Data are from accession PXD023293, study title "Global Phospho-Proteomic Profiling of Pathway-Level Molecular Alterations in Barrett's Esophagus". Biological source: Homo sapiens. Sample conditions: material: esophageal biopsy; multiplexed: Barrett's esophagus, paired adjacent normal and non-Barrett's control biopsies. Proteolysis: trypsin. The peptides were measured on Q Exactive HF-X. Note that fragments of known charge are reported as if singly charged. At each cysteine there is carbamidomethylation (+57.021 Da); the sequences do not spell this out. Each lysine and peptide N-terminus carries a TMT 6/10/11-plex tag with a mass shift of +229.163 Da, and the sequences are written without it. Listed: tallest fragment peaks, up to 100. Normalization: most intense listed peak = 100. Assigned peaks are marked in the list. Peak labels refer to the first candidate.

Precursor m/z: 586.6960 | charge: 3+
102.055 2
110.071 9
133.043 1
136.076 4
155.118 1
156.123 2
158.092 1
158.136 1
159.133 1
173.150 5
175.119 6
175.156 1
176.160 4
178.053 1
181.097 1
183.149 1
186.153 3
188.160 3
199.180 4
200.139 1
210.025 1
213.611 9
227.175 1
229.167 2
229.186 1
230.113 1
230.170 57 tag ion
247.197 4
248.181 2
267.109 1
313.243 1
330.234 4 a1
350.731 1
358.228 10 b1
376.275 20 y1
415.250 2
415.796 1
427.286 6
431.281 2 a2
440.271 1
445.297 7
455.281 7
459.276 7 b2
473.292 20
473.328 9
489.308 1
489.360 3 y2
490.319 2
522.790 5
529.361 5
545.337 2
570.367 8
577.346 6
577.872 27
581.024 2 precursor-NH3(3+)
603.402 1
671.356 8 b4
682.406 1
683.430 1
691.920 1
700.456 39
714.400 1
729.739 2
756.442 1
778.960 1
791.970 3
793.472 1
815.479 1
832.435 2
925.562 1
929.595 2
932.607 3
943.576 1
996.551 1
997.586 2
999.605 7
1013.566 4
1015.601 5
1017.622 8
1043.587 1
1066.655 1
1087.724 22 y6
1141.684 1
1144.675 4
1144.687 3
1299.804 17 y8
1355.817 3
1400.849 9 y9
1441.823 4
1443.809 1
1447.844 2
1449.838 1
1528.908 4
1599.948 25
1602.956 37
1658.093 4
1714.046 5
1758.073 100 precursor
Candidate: QTPDSGKPLK 95%
Modified residues: only the fixed ones; Elemental formula: C70[13C]12H139N16[15N]3O22; Error: +0.3 ppm; Intensity explained: 41%; Cleavages seen: 5 of 9; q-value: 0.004; Measured neutral mass: 1757.066 Da; Order taken from the database: P3-D4, S5-P8